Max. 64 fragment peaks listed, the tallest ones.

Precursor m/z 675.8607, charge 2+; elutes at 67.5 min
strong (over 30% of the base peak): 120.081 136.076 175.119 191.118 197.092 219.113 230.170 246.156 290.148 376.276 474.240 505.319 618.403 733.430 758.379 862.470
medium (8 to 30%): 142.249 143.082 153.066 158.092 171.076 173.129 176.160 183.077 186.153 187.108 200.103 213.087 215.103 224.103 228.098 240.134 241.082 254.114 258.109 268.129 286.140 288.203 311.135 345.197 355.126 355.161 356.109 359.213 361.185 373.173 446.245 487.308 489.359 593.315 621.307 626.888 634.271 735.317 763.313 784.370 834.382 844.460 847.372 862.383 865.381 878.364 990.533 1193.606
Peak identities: y1 376.276, y2 505.319, y3 618.403, y4 733.430, y5 862.470, y6 990.533, b2 219.113, b3 290.148, b4 361.185, y2-H2O 487.308, y5-H2O 844.460, a2 191.118, imm. F 120.081, whole tag 230.170
First choice: AFAAQEDLEK(+229.16)
Estimated confidence: secure, 99%
PTMs: a TMT 6/10/11-plex tag on K10
Calculated monoisotopic mass: 1349.7030 Da
Intensity explained: 40%
Bond coverage: 8 of 9
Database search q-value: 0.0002
Protein match: Radixin (Rdx, P26043)
Location: 449-458
Taxon: Mus musculus
Observed mass: 1349.707 Da

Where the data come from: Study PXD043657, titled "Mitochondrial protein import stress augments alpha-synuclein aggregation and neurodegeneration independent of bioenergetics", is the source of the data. This one is from Mus musculus. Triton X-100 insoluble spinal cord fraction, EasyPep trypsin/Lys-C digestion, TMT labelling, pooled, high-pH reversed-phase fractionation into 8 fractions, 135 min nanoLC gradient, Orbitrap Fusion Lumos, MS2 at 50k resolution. Sample details: material: spinal cord, Triton X-100 insoluble fraction; extract: 0.5% Triton X-100 insoluble fraction. The peptides come from proteins digested with trypsin. Instrument for these spectra: Orbitrap Fusion Lumos.